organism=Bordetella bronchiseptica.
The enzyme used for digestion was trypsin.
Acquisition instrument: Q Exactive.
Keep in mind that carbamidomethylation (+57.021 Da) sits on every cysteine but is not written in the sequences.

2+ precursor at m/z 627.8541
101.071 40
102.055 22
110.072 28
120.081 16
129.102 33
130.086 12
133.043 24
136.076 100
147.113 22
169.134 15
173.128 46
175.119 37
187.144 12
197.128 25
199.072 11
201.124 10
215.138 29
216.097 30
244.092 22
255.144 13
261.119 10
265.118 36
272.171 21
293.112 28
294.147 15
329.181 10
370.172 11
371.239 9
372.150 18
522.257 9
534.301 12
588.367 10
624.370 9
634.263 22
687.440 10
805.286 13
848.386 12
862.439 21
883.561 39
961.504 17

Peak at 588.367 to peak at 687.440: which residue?
That is a gap of 99.073, so it matches valine (V) (residue mass 99.068).

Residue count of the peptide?
Number of residues: 11.

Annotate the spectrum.
101.071 -> imm Q; 883.561 -> y8+; 129.102 -> y1-H2O+; 216.097 -> a2+; 147.113 -> y1+; 102.055 -> imm E; 244.092 -> b2+; 372.150 -> b3+; 130.086 -> y1-NH3+; 687.440 -> y6+; 588.367 -> y5+

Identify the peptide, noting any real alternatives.
NEQPVVSQLIK (near certain, 99%)

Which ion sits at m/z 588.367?
m/z 588.367 is assigned as y5+, that is, the last 5 residues (SQLIK), charge 1+.

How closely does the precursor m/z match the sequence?
The computed m/z is 627.8563; the error is therefore -3.4 ppm.

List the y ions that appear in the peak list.
y1, y5, y6 and y8.

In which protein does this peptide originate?
Tripartite tricarboxylate transporter family receptor (L490_1700, A0ABR4RDL8), residues 304 to 314.